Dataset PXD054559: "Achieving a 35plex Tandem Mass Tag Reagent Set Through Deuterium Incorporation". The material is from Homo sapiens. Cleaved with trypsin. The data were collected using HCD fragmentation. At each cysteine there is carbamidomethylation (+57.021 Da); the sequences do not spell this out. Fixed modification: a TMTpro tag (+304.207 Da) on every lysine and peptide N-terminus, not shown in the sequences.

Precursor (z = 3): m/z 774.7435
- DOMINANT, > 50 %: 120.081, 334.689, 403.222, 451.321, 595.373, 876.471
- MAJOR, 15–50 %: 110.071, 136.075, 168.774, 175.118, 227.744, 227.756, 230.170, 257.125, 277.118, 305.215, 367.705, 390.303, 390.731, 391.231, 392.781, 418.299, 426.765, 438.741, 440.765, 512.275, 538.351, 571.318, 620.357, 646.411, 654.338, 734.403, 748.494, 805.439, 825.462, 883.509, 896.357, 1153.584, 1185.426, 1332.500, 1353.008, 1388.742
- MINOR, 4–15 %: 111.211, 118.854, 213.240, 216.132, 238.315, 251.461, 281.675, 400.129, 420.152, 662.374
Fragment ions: y1 (451.32), y2 (538.35), y3 (595.37), y5 (825.46), b3 (620.36), b4 (734.40), b5 (805.44), b6 (876.47), int(NAA) (257.13), imm. F (120.08), whole tag (305.22)
Plausible peptides:
  ESVNAAFEMTLTEGSK	very high
Monoisotopic mass: 2321.2070 Da
Error: +0.7 ppm
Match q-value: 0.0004
Measured neutral mass: 2321.209 Da
Order not shown by the fragments: E1-V3, F7-L11, T12-E13